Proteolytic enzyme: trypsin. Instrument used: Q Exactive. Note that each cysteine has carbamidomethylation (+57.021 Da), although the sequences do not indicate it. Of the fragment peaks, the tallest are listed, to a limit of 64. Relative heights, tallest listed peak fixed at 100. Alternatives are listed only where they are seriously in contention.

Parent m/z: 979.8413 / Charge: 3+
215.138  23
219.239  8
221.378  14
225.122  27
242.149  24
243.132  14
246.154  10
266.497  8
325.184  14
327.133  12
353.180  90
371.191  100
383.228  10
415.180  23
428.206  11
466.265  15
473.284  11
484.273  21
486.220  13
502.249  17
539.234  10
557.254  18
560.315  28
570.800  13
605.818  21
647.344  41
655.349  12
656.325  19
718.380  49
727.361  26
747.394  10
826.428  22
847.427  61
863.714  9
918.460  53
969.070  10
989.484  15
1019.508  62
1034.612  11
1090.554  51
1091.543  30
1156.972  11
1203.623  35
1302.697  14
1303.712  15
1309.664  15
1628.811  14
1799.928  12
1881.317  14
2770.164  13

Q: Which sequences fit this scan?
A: EIQLPTTDAAVAVYYVLATAEASSNLAR, 99%

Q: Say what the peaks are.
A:
a2: 215.138
b2-H2O: 225.122
int. IQ: 242.149
b2: 243.132
y2: 246.154
int. YY: 327.133
b3-H2O: 353.180
b3: 371.191
int. PTTD: 415.180
b4-H2O: 466.265
y4: 473.284
b4: 484.273
int. PTTDA: 486.220
int. PTTDAA: 557.254
y5: 560.315
y6: 647.344
y7: 718.380
y8: 847.427
y9: 918.460
y10: 1019.508
y11: 1090.554
y12: 1203.623
y13: 1302.697
y15: 1628.811